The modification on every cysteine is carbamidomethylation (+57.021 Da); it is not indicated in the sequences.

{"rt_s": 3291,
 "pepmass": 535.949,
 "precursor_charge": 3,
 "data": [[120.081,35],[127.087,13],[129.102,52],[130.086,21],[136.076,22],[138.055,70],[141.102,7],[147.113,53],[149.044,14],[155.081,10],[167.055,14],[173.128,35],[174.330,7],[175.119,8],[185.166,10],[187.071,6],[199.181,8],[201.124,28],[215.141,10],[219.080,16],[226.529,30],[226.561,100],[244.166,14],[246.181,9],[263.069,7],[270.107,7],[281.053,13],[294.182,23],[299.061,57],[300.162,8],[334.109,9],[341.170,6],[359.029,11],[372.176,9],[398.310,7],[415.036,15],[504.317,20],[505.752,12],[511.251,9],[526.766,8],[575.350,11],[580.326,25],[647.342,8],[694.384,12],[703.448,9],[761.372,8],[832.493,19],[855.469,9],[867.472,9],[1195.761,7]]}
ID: AM(ox)DLGGNVEKAPIFK
Estimated probability: 0.99
Molecular formula: C71H116N18O22S; Matched intensity: 35%; Bond coverage: 9 of 14; Source protein: NAD-binding protein (FOMPIDRAFT_160588, S8FYR4); Order taken from the database: A1-M2, G5-V8, P12-I13
Interpreted peaks: imm. F at 120.081 | y1-H2O at 129.102 | y1-NH3 at 130.086 | y1 at 147.113 | b2-CH4SO at 155.081 | b2 at 219.080 | b3-CH4SO at 270.107 | y2 at 294.182 | b3 at 334.109 | y4 at 504.317 | y5 at 575.350 | y11++ at 580.326 | y13++ at 694.384 | y6 at 703.448 | y7 at 832.493

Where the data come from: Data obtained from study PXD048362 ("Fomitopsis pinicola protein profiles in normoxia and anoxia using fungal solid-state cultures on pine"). The material is from Fomitopsis pinicola. Protease used: trypsin. Acquisition instrument: Orbitrap Exploris 480.